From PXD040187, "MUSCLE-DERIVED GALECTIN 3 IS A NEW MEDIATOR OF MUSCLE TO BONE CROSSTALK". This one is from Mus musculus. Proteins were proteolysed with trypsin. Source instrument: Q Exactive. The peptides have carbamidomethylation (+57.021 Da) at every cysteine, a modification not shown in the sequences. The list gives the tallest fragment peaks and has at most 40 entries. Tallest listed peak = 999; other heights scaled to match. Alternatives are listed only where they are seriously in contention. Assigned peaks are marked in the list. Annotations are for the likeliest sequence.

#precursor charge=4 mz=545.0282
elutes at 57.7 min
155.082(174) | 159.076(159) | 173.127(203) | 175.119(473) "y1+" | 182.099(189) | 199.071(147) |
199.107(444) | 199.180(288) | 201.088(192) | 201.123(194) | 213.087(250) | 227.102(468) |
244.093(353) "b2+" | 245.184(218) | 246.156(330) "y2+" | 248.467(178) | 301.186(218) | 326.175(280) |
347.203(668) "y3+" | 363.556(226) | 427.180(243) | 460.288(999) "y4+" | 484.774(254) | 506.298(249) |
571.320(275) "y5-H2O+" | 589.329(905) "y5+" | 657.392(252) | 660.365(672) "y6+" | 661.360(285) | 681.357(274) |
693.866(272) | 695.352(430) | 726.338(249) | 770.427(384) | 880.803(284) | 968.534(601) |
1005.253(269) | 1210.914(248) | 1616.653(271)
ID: DQKKTQEQLASEMAELTAR, highly likely
Calculated monoisotopic mass: 2176.0794 Da
Error: +2.0 ppm
Matched intensity: 36%
Protein match: Moesin (Msn, P26041)
Position in protein: 409-427
Precursor neutral mass: 2176.084 Da
Order not shown by the fragments: D1-Q2, K3-M13